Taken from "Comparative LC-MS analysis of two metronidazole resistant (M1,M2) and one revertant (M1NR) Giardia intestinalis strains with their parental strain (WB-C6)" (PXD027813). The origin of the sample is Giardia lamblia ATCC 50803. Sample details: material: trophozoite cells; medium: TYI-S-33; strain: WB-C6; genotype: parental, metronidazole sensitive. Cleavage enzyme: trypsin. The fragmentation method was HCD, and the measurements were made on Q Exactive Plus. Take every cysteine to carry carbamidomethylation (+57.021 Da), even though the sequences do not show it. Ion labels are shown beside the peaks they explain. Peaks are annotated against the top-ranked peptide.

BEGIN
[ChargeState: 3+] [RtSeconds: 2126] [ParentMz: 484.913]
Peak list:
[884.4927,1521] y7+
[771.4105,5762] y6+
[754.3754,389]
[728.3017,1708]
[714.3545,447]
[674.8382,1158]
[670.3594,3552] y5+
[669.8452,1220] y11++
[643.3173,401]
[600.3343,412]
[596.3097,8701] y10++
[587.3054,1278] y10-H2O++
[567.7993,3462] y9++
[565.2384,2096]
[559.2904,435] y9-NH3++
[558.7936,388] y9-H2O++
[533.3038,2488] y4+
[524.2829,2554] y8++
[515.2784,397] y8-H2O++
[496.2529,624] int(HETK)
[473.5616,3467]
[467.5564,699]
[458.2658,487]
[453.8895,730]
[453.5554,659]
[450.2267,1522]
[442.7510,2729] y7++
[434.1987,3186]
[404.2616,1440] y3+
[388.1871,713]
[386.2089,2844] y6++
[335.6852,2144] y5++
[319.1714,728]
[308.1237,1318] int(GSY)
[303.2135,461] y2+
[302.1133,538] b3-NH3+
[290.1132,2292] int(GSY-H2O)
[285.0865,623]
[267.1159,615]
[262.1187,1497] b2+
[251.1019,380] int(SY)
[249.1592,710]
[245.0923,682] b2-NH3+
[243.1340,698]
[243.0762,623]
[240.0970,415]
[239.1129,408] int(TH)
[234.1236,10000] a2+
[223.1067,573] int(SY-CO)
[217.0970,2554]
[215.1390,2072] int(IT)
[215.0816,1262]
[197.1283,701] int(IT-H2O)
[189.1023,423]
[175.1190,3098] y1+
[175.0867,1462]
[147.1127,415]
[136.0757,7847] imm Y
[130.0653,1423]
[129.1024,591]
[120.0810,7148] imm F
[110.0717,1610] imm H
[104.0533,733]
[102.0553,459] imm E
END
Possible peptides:
* NFGSYITHETKR - 0.99
Calculated mass: 1451.7157 Da | Matched intensity: 72% | Cleavages seen: 11 of 11 | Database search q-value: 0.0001 | Protein: Dynein light chain (GL50803_009848, A8BL61) | Protein positions: 61-72 | Order not shown by the fragments: none